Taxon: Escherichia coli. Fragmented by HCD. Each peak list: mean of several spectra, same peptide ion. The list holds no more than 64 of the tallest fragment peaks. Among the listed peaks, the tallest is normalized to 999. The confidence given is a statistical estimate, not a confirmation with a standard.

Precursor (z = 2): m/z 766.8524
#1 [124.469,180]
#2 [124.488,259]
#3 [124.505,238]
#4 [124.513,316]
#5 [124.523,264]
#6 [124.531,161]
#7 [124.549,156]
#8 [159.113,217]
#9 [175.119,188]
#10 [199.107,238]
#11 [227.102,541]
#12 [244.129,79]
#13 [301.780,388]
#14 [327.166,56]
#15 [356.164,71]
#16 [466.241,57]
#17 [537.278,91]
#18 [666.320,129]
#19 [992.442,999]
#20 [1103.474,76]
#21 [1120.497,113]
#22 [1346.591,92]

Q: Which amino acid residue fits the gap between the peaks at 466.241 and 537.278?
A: Gap 71.037: alanine (A), residue mass 71.037.

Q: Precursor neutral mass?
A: 1531.690 Da, obtained as 2 × (m/z − 1.00728).

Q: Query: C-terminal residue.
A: R, that is, arginine.

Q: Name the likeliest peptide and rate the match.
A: SVPEQPNDEAYQR
Reliability: confident, 99%

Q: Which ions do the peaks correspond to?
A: 175.119 y_1, 466.241 y_3, 537.278 y_4, 666.320 y_5, 992.442 y_8, 1120.497 y_9, 1346.591 y_11, 1103.474 y_9-NH3, 159.113 a_2

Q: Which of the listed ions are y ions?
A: y1, y3, y4, y5, y8, y9 and y11.